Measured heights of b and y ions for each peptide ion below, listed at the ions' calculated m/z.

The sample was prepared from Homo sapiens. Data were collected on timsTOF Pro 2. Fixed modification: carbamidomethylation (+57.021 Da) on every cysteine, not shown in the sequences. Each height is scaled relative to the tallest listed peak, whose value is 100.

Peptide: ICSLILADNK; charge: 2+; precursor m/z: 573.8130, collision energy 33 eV
261.16 38 y2
274.12 27 b2
361.15 28 b3
376.18 35 y3
447.22 90 y4
474.24 38 b4
560.30 75 y5
587.32 3 b5
673.39 24 y6
786.47 25 y7
873.50 100 y8
1033.53 25 y9

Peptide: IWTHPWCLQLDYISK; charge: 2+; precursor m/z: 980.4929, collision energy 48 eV
510.29 100 y4
538.28 66 b4
625.32 52 y5
738.40 59 y6
866.46 44 y7
1094.52 6 b8
1139.58 29 y9
1422.71 62 y11
1450.69 67 b11
1613.76 39 b12

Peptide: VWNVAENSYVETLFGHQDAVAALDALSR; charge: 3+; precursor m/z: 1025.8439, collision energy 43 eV
286.15 53 b2
400.20 85 b3
446.27 53 y4
499.27 74 b4
561.30 50 y5
570.30 37 b5
674.38 37 y6
699.35 42 b6
712.37 69 y14(2+)
745.42 55 y7
785.90 40 y15(2+)
813.39 51 b7
816.46 64 y8
892.97 48 y17(2+)
900.42 37 b8
915.53 50 y9
957.49 100 y18(2+)
986.56 65 y10
987.97 52 b17(2+)
1007.02 50 y19(2+)
1063.48 42 b9
1081.00 10 b19(2+)
1088.56 78 y20(2+)
1101.59 25 y11
1132.07 43 y21(2+)
1162.55 31 b10
1189.09 27 y22(2+)
1229.65 21 y12
1253.61 59 y23(2+)
1289.13 63 y24(2+)
1338.67 42 y25(2+)
1366.71 45 y13
1395.69 27 y26(2+)
1423.73 97 y14

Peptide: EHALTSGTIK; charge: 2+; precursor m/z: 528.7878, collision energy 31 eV
552.28 44 b5
606.35 87 y6
719.43 17 y7
790.47 100 y8
797.38 42 b8
910.46 84 b9

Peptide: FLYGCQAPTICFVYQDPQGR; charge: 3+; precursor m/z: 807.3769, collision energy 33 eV
232.14 29 y2
424.22 32 b3
432.20 45 y7(2+)
457.25 44 y4
481.24 17 b4
481.74 100 y8(2+)
555.27 37 y9(2+)
572.28 35 y5
635.29 18 y10(2+)
700.34 37 y6
769.33 22 b6
790.88 38 y13(2+)
840.37 16 b7
863.40 44 y7
937.42 38 b8
962.47 73 y8
1038.47 51 b9
1080.49 24 y18(2+)
1109.54 26 y9
1151.56 41 b10
1269.57 16 y10
1311.59 27 b11
1557.72 9 b13